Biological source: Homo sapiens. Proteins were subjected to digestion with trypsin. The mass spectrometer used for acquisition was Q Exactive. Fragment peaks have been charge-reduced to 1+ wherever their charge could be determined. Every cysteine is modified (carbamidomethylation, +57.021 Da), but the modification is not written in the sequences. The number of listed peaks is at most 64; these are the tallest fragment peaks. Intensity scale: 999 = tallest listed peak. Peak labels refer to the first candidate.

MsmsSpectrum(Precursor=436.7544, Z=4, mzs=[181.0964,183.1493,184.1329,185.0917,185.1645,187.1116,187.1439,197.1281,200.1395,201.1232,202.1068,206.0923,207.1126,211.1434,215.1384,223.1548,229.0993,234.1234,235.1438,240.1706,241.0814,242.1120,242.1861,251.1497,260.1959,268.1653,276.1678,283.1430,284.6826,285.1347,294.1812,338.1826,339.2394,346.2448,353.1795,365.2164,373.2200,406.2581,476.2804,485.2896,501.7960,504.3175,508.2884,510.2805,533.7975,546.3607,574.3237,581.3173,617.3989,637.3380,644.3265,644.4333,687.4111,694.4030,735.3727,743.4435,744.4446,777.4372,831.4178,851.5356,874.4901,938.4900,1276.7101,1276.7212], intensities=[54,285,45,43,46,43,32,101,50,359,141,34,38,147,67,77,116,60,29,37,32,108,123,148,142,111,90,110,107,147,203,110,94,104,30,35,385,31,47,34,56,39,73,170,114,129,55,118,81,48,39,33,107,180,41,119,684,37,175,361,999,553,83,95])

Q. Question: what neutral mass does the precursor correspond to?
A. That works out to 1742.988 Da: (m/z − 1.00728) × 4.

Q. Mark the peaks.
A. y2 +TR = 276.1678, y3 +P = 373.2200, y3++ = 187.1116, y4 +H = 510.2805, y5 +A = 581.3173, y6 +L = 694.4030, y8 +PM[Oxidation] = 938.4900, y9++ +K = 533.7975, y11 +PL = 1276.7212, b2 +LS = 201.1232, y7-CH4SO = 777.4372, y8-CH4SO = 874.4901, y9-CH4SO++ = 501.7960, int SPG = 242.1120, int PGI = 268.1653, int PLK = 339.2394, int PGIP = 365.2164

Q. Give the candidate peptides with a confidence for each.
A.
* LSPGIPLKPM[Oxidation]LAHPTR [99%]

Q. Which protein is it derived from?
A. DNA ligase 1 (LIG1, P18858), residues 534 to 549.

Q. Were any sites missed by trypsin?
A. Count: 0.